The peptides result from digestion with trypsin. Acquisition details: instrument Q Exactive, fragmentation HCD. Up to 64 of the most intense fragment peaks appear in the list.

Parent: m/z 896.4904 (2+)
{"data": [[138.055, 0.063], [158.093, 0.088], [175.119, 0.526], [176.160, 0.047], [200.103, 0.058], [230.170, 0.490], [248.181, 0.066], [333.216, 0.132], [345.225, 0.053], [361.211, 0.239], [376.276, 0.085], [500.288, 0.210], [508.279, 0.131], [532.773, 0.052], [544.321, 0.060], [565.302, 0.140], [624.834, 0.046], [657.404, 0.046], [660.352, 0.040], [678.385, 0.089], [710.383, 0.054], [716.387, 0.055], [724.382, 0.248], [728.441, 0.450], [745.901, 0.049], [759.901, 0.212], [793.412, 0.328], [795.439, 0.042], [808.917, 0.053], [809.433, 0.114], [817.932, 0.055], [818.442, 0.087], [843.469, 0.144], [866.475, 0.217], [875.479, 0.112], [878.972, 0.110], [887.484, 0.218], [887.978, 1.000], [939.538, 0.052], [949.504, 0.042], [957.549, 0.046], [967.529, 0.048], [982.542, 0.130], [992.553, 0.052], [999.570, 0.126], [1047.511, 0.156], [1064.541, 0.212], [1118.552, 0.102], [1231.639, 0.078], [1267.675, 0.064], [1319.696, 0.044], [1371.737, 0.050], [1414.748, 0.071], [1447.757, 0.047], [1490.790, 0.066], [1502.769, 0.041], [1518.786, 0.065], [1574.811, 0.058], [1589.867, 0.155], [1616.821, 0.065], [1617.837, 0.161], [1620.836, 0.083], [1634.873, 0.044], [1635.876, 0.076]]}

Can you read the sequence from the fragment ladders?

The precursor, m/z 896.4904 with charge state 2+, has neutral mass 1790.966 Da.

Reading the y ions from the C-terminus, with water plus a proton (19.018) as the start:
y1 175.119: +156.101 = R
y3 345.225: +170.106 = tentatively A + V, or G + L/I, order unknown
y5 544.321: +199.096 = tentatively A + Q, order unknown
y6 657.404: +113.083 = L/I
y7 728.441: +71.037 = A
y8 843.469: +115.028 = D
y9 999.570: +156.101 = R
Whole peptide (MH+) minus the last y ion: 792.40 = a gap of unknown composition

b series from the N-terminal end, starting value H+ (1.007):
b1 361.211: +360.204 = M with the terminal +229.16
b2 508.279: +147.068 = F
b3 565.302: +57.023 = G
b4 678.385: +113.083 = L/I
b5 793.412: +115.027 = D
b6 949.504: +156.092 = R
b7 1064.541: +115.037 = D
b? 1319.696: +255.155 = tentatively R + V, order unknown
b? 1447.757: +128.061 = Q
b? 1518.786: +71.029 = A
Subtracting water and the last b ion from MH+: 255.18 = tentatively R + V, order unknown

The complement of y 544.321 lies 71.04 from b 1319.696: A
The complement of y 175.119 lies 99.08 from b 1518.786: V

The peptide (+229.16)-MFGIDRDAIAQAVR is the match, with a theoretical mass of 1790.966 Da. The ladders do not distinguish L from I.

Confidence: very strong
Fragment annotation:
158.093 y1-NH3
175.119 y1
200.103 internal AQ
230.170 intact tag
333.216 a1
345.225 y3
361.211 b1
500.288 y9++
508.279 b2
532.773 b7++
544.321 y5
565.302 b3
624.834 b9++
657.404 y6
660.352 b10++
678.385 b4
716.387 y13++
724.382 b11++
728.441 y7
759.901 b12++
793.412 b5
809.433 b13++
843.469 y8
887.484 p-H2O++
887.978 p-NH3++
949.504 b6
982.542 y9-NH3
999.570 y9
1047.511 b7-NH3
1064.541 b7
1118.552 b8-NH3
1231.639 b9-NH3
1267.675 y12-NH3
1319.696 b10
1414.748 y13-NH3
1447.757 b11
1490.790 a12
1518.786 b12